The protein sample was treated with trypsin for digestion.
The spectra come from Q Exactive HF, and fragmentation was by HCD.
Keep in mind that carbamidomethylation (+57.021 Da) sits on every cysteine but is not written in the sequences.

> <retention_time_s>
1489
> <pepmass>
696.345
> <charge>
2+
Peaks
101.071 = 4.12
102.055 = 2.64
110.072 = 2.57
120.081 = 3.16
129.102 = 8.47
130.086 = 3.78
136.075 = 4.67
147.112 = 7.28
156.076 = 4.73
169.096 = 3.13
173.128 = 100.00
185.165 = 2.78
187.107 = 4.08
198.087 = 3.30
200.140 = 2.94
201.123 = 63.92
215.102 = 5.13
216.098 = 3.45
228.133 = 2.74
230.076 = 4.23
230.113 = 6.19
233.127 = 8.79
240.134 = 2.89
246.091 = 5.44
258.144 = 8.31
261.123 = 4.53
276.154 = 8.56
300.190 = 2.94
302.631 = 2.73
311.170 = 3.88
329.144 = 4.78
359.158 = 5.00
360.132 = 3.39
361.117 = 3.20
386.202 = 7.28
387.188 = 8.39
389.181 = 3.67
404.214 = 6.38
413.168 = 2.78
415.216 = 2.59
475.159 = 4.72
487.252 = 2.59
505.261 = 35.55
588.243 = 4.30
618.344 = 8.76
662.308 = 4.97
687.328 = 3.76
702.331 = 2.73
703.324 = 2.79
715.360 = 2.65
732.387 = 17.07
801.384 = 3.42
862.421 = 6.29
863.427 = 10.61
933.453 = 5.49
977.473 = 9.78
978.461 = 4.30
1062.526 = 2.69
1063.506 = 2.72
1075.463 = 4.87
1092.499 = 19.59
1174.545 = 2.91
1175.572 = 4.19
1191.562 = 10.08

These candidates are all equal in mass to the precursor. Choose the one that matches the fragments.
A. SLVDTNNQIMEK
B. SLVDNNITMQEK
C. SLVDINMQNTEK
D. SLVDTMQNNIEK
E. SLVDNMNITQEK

Option E. Matched b and y ions by option: 8 for A, 10 for B, 8 for C, 8 for D and 13 for E.

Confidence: 0.99
Peak assignments:
101.071	immonium Q
102.055	immonium E
129.102	y1-18
130.086	y1-17
147.112	y1
173.128	a2
187.107	internal VD-28
200.140	internal NI-28
201.123	b2
215.102	internal VD
228.133	internal NI
230.076	internal DN
230.113	internal TQ
246.091	internal NM
258.144	y2-18
276.154	y2
300.190	b3
329.144	internal VDN
359.158	internal TQE
360.132	internal NMN
361.117	internal DNM
386.202	y3-18
387.188	y3-17
404.214	y3
415.216	b4
475.159	internal DNMN
487.252	y4-18
505.261	y4
618.344	y5
715.360	y6-17
732.387	y6
863.427	y7
977.473	y8
1075.463	y9-17
1092.499	y9
1174.545	y10-17
1191.562	y10